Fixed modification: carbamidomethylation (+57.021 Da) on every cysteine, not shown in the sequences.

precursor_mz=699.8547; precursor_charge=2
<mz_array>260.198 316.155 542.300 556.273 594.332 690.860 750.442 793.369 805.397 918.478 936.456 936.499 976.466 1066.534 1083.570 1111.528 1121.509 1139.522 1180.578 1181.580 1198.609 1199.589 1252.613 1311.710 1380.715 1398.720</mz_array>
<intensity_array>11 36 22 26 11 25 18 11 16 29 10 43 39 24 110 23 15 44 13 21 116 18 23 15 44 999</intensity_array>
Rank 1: SLDFGERNGYLK
Reliability: high
Matched intensity: 94% | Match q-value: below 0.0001 | Observed mass: 1397.695 Da
Annotated peaks: 1398.720: p | 1198.609: y10 | 1083.570: y9 | 1139.522: b10 | 936.499: y8 | 976.466: b9 | 316.155: b3 | 918.478: y8-H2O | 690.860: p-H2O++ | 1066.534: y9-NH3 | 1111.528: a10 | 1252.613: b11 | 542.300: y9++ | 1181.580: y10-NH3 | 750.442: y6 | 805.397: b7 | 1311.710: y11 | 1121.509: b10-H2O | 1180.578: y10-H2O | 594.332: y5 | 260.198: y2

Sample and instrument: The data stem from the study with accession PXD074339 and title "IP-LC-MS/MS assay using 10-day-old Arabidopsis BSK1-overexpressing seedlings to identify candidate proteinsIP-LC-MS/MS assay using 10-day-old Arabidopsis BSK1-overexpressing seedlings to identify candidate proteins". Species sampled: Arabidopsis thaliana. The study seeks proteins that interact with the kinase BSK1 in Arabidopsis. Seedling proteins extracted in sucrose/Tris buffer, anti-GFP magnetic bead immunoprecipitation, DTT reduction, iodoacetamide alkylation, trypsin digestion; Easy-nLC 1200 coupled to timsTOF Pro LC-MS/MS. Experimental condition: material: seedlings; time: 10 days; extract: anti-GFP immunoprecipitation. Digested with trypsin. Instrument and fragmentation method: timsTOF Pro, CID.